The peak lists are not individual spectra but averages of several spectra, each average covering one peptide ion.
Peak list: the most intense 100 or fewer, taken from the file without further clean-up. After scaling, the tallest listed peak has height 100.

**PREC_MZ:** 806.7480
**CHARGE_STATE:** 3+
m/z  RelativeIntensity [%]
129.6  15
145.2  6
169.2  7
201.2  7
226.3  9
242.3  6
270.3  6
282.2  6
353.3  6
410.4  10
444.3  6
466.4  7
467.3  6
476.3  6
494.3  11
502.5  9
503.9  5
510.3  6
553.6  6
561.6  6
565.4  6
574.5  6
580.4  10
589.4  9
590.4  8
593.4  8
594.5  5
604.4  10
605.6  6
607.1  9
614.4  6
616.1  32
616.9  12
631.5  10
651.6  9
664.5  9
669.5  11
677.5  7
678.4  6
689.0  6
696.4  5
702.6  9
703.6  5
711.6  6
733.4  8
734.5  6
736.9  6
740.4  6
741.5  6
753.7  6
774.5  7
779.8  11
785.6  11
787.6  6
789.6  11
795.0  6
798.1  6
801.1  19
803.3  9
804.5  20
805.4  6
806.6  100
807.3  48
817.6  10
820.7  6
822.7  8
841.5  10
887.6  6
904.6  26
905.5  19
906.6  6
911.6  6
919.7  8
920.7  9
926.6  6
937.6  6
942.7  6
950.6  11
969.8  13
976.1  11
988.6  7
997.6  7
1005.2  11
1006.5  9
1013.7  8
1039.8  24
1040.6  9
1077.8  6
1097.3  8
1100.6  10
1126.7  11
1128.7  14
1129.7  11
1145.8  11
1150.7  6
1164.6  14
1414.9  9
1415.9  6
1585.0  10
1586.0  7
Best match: KPALAVATSSAEQSATTAEGM[Oxidation]RPK (0.99)
Modifications: oxidation on M21 | Calculated mass: 2417.2220 Da | Cleavages seen: 16 of 23 | Stretches of unproven order: A3-L4, T8-S10, G20-K24
Assigned peaks:
804.5: y7
801.1: precursor-H2O+++
905.5: y8
1164.6: y11
969.8: y19++
1126.7: b12
1005.2: y20++
1145.8: y23++
604.4: y5
580.4: b6
410.4: b4
226.3: b2
1006.5: y9
651.6: b7
1097.3: y22++
733.4: y6
997.6: b11
988.6: y9-H2O
906.6: y8 isotope
805.4: y7 isotope
926.6: b10
1077.8: y10
711.6: y13++
503.9: y9++

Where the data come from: The biological source of the sample is Zea mays. Fragmentation mode: HCD. Low-resolution MS/MS; allow 0.5 m/z on fragment masses.